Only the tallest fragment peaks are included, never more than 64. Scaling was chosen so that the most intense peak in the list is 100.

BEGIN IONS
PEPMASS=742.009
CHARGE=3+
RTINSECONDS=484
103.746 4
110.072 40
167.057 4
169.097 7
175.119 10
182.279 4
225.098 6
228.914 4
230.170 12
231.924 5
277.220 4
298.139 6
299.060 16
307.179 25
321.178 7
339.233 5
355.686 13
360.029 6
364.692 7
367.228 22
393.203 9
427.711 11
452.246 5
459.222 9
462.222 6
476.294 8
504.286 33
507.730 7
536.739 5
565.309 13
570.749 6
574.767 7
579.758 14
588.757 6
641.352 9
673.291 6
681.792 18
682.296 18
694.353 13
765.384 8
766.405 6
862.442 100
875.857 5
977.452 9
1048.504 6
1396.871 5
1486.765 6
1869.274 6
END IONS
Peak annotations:
mz,ion
862.442,y7
110.072,H immonium
504.286,b2
367.228,b1
682.296,b11++ isotope
681.792,b11++
579.758,b9-H2O++
355.686,b4-H2O++
565.309,y4
694.353,y5
230.170,tag ion
175.119,y1
393.203,b5++
641.352,b3
476.294,a2
765.384,y6
364.692,b4++
321.178,b3++
169.097,internal-PA
507.730,b7-H2O++
225.098,internal-HS
1048.504,y9
588.757,b9++
298.139,internal-PAE
339.233,a1
ID: [TMT6plex]-HHHSGC[Carbamidomethyl]SGSADPAEYNLR 99%
Theoretical neutral mass: 2223.0079 Da
Intensity explained: 71%
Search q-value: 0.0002
Order taken from the database: C6-S9, A10-D11, Y15-L17

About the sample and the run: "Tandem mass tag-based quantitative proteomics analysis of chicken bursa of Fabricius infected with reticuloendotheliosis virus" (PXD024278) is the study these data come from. The material is from Gallus gallus. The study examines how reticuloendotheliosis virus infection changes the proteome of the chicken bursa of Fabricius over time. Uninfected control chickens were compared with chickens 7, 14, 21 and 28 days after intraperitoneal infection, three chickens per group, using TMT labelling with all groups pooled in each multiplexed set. Conditions of this sample: strain: specific-pathogen-free chicken; material: bursa of Fabricius; fraction: 5. Cleavage enzyme: trypsin. Instrument = Q Exactive Plus; fragmentation = HCD.